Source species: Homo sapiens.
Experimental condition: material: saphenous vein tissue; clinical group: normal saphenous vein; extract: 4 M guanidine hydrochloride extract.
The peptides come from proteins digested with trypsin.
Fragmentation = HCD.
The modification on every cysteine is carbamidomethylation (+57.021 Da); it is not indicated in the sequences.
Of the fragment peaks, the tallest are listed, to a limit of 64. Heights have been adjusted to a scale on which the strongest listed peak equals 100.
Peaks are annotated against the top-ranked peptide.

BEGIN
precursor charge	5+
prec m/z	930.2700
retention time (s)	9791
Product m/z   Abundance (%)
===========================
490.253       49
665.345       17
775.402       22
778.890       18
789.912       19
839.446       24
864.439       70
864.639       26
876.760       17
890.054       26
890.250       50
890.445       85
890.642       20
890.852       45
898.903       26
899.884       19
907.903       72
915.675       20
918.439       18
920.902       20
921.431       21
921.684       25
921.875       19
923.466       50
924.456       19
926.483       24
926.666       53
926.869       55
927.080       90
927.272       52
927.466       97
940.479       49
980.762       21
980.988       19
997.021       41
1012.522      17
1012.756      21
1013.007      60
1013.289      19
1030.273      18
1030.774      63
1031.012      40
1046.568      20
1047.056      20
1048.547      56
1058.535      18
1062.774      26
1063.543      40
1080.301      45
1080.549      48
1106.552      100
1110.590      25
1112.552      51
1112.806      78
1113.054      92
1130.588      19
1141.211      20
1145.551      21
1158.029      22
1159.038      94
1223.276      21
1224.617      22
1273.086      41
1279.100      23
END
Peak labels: 490.253 [y_8^2], 775.402 [y_13^2], 839.446 [y_14^2 +K], 940.479 [y_16^2 +SD], 997.021 [y_17^2 +L], 1046.568 [y_18^2 +V], 1110.590 [y_19^2 +K], 1223.276 [b_31^3], 926.483 [precursor-18^5], 926.666 [precursor-17^5], 926.869 [precursor-17^5 isotope]
Best candidate: SLEAQAEKYSQKEDRYEEEIKVLSDKLKEAETRAEFAER at M+1 (tentative)